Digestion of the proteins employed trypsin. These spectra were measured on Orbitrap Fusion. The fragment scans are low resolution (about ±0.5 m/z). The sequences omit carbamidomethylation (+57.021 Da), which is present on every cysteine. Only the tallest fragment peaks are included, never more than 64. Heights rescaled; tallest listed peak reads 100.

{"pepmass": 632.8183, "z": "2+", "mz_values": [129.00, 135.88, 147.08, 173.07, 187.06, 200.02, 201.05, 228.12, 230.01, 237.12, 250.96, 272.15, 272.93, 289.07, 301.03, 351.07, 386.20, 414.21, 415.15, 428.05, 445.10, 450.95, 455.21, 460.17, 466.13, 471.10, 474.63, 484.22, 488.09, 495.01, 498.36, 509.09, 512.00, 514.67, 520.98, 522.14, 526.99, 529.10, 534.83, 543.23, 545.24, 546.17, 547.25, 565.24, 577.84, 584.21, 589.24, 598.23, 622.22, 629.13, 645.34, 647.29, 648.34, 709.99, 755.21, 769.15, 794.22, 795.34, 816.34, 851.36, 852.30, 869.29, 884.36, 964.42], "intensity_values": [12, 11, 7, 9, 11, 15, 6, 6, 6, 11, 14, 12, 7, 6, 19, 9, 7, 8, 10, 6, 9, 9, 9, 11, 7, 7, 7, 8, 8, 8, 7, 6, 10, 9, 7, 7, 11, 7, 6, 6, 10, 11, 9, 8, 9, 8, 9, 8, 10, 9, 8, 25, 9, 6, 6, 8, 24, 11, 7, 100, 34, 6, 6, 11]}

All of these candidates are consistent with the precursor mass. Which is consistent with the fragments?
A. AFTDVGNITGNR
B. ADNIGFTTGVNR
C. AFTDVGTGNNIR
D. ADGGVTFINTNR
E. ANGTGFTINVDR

Choose B, ADNIGFTTGVNR.

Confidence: 99%
Peak labels: y(8) (851.36); y(8) M+1 (852.30); y(6) (647.29); y(7) (794.22); b(3) (301.03); y(2)-NH3 (272.15); y(5) (546.17); b(2) (187.06); y(7) M+1 (795.34); y(9) (964.42); y(6) M+1 (648.34); y(4) (445.10); b(4) (414.21); b(5) (471.10); a(4) (386.20); y(2) (289.07)